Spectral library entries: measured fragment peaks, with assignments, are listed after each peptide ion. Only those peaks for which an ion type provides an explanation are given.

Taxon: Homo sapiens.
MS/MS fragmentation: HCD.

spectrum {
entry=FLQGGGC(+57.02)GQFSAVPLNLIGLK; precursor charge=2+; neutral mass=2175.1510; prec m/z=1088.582
101.071(14) imm. Q
120.081(23) imm. F
129.102(7) y1-H2O
147.113(11) y1
211.145(5) int(PL)
233.165(18) a2
261.160(7) b2
300.128(8) int(QGGG)
317.218(22) y3
325.187(22) int(PLN)
389.219(6) b3
430.301(15) y4
438.271(27) int(PLNL)
543.386(10) y5
657.429(11) y6
867.567(100) y8
905.386(8) b9
949.495(6) y19-H2O++
966.631(12) y9
1037.672(8) y10
1124.697(15) y11
1271.777(18) y12
}
Certainty: 0.99

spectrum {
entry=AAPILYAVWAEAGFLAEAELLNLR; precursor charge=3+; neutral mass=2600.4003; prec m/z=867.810
102.055(11) imm. E
120.081(100) imm. F
136.076(38) imm. Y
143.118(9) int(AV-CO)
157.134(10) int(LA-CO)
159.092(11) imm. W
169.097(7) int(AP)
171.113(8) int(AV)
175.119(16) y1
183.149(9) int(PI-CO)
185.129(11) int(LA)
201.087(9) int(AE)
211.144(8) int(PI)
240.134(7) b3
288.203(7) y2
353.218(7) b4
402.246(19) y3
466.303(7) b5
515.330(13) y4
558.329(6) int(PILYA)
628.413(16) y5
629.368(6) b6
657.395(8) int(PILYAV)
700.403(5) b7
757.458(16) y6
799.470(7) b8
828.494(22) y7
957.536(22) y8
1028.573(40) y9
1056.585(6) b10
1141.657(11) y10
1313.693(6) b13
1345.736(9) y12
}
Certainty: 0.99